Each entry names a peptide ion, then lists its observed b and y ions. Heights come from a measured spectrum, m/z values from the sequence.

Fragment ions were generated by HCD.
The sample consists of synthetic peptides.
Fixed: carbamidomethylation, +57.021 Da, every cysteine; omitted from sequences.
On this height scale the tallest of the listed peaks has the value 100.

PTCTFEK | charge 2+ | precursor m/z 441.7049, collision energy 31
147.113/64 = y1;
199.108/59 = b2;
276.155/9 = y2;
423.224/25 = y3;
460.186/13 = b4;
524.271/20 = y4;
684.302/51 = y5;
785.350/100 = y6

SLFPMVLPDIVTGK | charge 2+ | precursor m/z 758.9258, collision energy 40
147.113/35 = y1;
201.123/97 = b2;
204.134/25 = y2;
305.182/65 = y3;
348.192/9 = b3;
365.211/5 = y7^2+;
404.250/26 = y4;
517.334/27 = y5;
632.361/4 = y6;
729.414/100 = y7;
842.498/30 = y8;
941.567/28 = y9;
1072.607/12 = y10;
1169.660/11 = y11

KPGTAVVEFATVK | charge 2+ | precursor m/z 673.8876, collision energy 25
147.113/40 = y1;
226.155/37 = b2;
246.181/21 = y2;
283.176/3 = b3;
347.229/15 = y3;
384.224/7 = b4;
418.266/7 = y4;
455.261/9 = b5;
465.258/2 = b9^2+;
500.777/4 = b10^2+;
551.301/8 = b11^2+;
554.330/10 = b6;
565.334/17 = y5;
600.835/17 = b12^2+;
609.840/100 = y12^2+;
653.398/8 = b7;
694.377/9 = y6;
782.441/17 = b8;
793.445/17 = y7;
892.514/13 = y8;
929.509/8 = b9;
963.551/11 = y9;
1000.546/10 = b10;
1064.599/6 = y10;
1101.594/26 = b11;
1121.620/38 = y11;
1200.662/25 = b12;
1218.673/52 = y12

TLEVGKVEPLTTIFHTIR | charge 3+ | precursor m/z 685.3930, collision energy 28
175.119/10 = y1;
215.139/68 = b2;
263.658/8 = y4^2+;
288.203/4 = y2;
337.193/16 = y5^2+;
344.182/51 = b3;
389.251/20 = y3;
393.735/9 = y6^2+;
443.250/12 = b4;
444.259/13 = y7^2+;
477.269/18 = b9^2+;
494.782/17 = y8^2+;
500.271/2 = b5;
526.310/42 = y4;
584.335/9 = b11^2+;
599.851/27 = y10^2+;
628.366/3 = b6;
664.372/9 = y11^2+;
673.378/100 = y5;
713.906/16 = y12^2+;
727.435/8 = b7;
777.954/15 = y13^2+;
786.462/28 = y6;
806.464/64 = y14^2+;
855.999/36 = y15^2+;
856.477/49 = b8;
883.988/4 = b16^2+;
887.510/36 = y7;
920.520/80 = y16^2+;
953.530/4 = b9;
988.557/37 = y8;
1066.614/11 = b10;
1101.641/4 = y9;
1167.662/4 = b11;
1198.694/26 = y10;
1327.737/9 = y11;
1426.805/3 = y12

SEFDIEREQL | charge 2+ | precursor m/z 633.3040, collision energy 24
132.102/6 = y1;
217.082/100 = b2;
260.160/8 = y2;
364.150/18 = b3;
389.203/3 = y3;
394.219/3 = y6^2+;
439.206/1 = b7^2+;
479.177/35 = b4;
503.727/6 = b8^2+;
525.267/47 = y8^2+;
545.304/24 = y4;
567.757/23 = b9^2+;
589.788/1 = y9^2+;
592.261/16 = b5;
674.347/68 = y5;
721.304/5 = b6;
787.431/42 = y6;
877.405/12 = b7;
902.458/65 = y7;
1006.448/24 = b8;
1049.526/93 = y8;
1134.506/13 = b9

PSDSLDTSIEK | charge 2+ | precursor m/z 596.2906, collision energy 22
147.113/29 = y1;
185.092/74 = b2;
276.155/22 = y2;
300.119/55 = b3;
387.151/22 = b4;
389.239/7 = y3;
476.271/13 = y4;
500.235/27 = b5;
577.319/62 = y5;
615.262/47 = b6;
692.346/67 = y6;
716.310/7 = b7;
803.342/8 = b8;
805.430/35 = y7;
892.462/47 = y8;
916.426/10 = b9;
1007.489/100 = y9;
1045.468/21 = b10;
1094.521/89 = y10

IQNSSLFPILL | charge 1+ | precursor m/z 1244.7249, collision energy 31
242.150/42 = b2;
245.186/39 = y2;
356.193/33 = b3;
443.225/17 = b4;
455.323/100 = y4;
530.257/29 = b5;
602.391/66 = y5;
790.409/33 = b7;
887.462/13 = b8;
1000.546/15 = b9